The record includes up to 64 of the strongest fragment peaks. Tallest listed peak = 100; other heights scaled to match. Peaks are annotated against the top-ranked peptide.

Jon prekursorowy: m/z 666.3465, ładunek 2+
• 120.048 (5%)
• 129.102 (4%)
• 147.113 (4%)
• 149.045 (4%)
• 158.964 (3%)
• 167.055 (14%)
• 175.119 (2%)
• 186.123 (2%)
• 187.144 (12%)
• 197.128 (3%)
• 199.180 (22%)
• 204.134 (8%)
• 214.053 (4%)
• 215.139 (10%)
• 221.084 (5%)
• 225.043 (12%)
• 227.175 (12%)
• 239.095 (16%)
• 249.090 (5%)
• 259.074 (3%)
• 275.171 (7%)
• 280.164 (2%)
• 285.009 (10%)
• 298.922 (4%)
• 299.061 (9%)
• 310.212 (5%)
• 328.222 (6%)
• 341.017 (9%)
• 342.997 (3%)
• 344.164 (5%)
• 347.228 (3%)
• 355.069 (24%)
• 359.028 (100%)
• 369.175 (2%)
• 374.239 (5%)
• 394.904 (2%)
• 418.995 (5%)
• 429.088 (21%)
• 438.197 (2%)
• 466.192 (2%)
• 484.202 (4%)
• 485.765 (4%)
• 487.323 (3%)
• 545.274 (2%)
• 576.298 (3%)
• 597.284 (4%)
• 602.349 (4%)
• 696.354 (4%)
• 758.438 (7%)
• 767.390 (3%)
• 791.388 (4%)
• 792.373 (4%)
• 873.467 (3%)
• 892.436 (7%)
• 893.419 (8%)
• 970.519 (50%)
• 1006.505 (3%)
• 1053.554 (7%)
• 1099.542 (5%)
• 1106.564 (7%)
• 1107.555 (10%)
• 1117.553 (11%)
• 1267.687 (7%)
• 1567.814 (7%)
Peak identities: [(147.113, "y(1)"), (204.134, "y(2)"), (275.171, "y(3)"), (374.239, "y(4)"), (487.323, "y(5)"), (602.349, "y(6)"), (758.438, "y(8)"), (873.467, "y(9)"), (970.519, "y(10)"), (485.765, "y(10)++"), (1117.553, "y(11)"), (215.139, "b(2)"), (129.102, "y(1)-H2O"), (186.123, "y(2)-H2O"), (1053.554, "y(11)-CH4SO"), (1099.542, "y(11)-H2O"), (197.128, "b(2)-H2O"), (344.164, "b(3)-H2O"), (187.144, "a(2)"), (369.175, "int(PDGV)"), (484.202, "int(PDGVD)"), (597.284, "int(PDGVDI)")]
Interpretation: LTM(ox)PDGVDIVAGK (99%)
Error: -1.4 ppm
Intensity explained: 30%
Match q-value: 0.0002
Species: Candidatus Nitrosocaldus

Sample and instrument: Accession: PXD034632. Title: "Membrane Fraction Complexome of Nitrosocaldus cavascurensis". Organism(s): Candidatus Nitrosocaldus cavascurensis. Experimental condition: material: cell membrane fraction; medium: freshwater medium with 1 mM ammonium chloride and 1 mM pyruvate; setting: bioreactor batch culture at 68 °C, pH 7.0; extract: n-dodecyl-beta-D-maltoside solubilized membrane proteins, blue-native PAGE gel bands. Digestion protease: trypsin. The experiment used Q Exactive HF as its mass spectrometer. Fragment peaks have been charge-reduced to 1+ wherever their charge could be determined.